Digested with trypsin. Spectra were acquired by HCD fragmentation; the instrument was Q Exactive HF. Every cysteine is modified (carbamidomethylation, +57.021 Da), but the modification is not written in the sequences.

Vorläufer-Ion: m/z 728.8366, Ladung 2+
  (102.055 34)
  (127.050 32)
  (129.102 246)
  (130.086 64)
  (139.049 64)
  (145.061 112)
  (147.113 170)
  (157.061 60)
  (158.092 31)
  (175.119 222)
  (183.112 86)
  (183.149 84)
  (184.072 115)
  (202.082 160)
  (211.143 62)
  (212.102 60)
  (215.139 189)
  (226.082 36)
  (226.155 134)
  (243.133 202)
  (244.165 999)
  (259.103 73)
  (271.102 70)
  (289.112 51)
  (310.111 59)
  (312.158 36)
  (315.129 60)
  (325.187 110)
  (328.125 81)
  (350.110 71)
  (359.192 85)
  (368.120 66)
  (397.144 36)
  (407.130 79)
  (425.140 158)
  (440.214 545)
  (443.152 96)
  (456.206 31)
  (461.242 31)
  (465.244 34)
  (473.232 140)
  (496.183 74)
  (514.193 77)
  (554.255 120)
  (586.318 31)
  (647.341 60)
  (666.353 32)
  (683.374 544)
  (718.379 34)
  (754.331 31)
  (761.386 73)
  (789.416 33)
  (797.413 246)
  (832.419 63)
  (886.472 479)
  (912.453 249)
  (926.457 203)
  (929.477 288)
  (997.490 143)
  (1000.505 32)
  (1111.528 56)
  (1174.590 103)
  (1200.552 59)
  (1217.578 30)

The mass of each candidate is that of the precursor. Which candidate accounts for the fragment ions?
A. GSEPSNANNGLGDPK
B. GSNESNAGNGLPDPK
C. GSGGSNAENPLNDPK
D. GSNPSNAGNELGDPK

C; GSGGSNAENPLNDPK. Match counts for b and y ions: 5 for A, 6 for B, 13 for C and 5 for D.

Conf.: secure, 99%
What each peak is: 244.165: y2 | 440.214: int(PLND) | 683.374: y6 | 797.413: y7 | 129.102: y1-H2O | 926.457: y8 | 147.113: y1 | 202.082: b3 | 997.490: y9 | 473.232: y4 | 226.155: y2-H2O | 184.072: b3-H2O | 145.061: b2 | 325.187: int(NPL) | 443.152: b6-NH3 | 359.192: y3 | 183.149: int(PL-CO) | 328.125: b5-H2O | 514.193: b7-NH3 | 259.103: b4 | 130.086: y1-NH3 | 211.143: int(PL) | 315.129: int(NAE) | 212.102: int(NP) | 1111.528: y10 | 289.112: int(SGGS) | 102.055: E immonium | 127.050: b2-H2O | 586.318: y5 | 456.206: y4-NH3